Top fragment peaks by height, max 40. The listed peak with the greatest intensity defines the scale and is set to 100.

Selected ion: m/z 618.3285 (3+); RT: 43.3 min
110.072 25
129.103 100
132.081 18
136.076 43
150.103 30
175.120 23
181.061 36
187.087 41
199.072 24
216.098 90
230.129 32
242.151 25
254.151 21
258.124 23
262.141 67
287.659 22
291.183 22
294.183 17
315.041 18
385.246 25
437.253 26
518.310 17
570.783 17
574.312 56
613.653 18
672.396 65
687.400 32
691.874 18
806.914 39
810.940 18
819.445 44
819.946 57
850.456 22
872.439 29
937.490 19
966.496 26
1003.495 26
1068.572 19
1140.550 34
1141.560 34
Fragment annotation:
262.141  y2
672.396  y6
1003.495  y9
1140.550  y10
570.783  y10^2
819.445  y15^2
216.098  b2
199.072  b2-17
385.246  internal GTLI
110.072  imm. H
819.946  y15^2 M+1
1141.560  y10 M+1
Best match: SQGTLIIHSEDPLTVKD 90%
Modifications: none | Formula: C80H133N21O29 | Error: +3.2 ppm | Share of listed intensity explained: 39% | Bonds covered: 5 of 16 | Protein's organism: Homo sapiens | Measured neutral mass: 1851.964 Da | Stretches of unproven order: S1-Q2, G3-I7, S9-D11, P12-V15, K16-D17

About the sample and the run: organism=Homo sapiens. The fragmentation method was HCD.